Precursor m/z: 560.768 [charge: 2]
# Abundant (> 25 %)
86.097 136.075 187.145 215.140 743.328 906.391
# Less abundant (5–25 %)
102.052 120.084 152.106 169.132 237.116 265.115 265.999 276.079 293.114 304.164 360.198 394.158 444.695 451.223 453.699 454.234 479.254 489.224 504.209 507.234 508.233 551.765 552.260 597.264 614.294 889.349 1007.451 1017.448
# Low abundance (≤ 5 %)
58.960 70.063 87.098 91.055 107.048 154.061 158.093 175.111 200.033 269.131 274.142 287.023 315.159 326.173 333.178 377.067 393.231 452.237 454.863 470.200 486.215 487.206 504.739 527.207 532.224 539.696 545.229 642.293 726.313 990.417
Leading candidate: LTYEYFER - near certain, 99%
Mods: none
Molecular formula: C53H73N11O16
Monoisotopic mass: 1119.5237 Da
Intensity explained: 72%
Cleavages seen: 6 of 7
Observed mass: 1119.521 Da
Order not fixed by the main ion series: E7-R8
Peak assignments:
86.097  L/I immonium
215.140  b2+
187.145  a2+
906.391  y6+
136.075  Y immonium
743.328  y5+
453.699  y6++
614.294  y4+
451.223  y3+
265.115  internal TY
1007.451  y7+
551.765  precursor-H2O++
293.114  internal YE
394.158  internal TYE
597.264  y4-NH3+
552.260  precursor-NH3++
360.198  b3-H2O+
444.695  y6-H2O++
304.164  y2+
726.313  y5-NH3+
990.417  y7-NH3+
158.093  y1-NH3+

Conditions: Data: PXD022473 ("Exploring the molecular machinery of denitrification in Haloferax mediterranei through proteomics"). The sample was prepared from Haloferax mediterranei ATCC 33500. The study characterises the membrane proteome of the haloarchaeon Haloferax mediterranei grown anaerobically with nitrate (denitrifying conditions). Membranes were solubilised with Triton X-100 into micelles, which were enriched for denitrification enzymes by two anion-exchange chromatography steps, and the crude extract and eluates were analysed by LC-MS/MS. Sample details: strain: R-4 (ATCC 33500); material: membrane fraction (detergent micelles); genotype: wild type; treatment: anaerobic with 50 mM nitrate (denitrifying); time: 6 days anaerobic incubation; medium: 20% salt water with 0.5% yeast extract; extract: Triton X-100 solubilised membrane proteins; method: reversed-phase peptide LC, positive ESI QTOF, Auto MS/MS. The enzyme used for digestion was trypsin. Fragmentation = CID.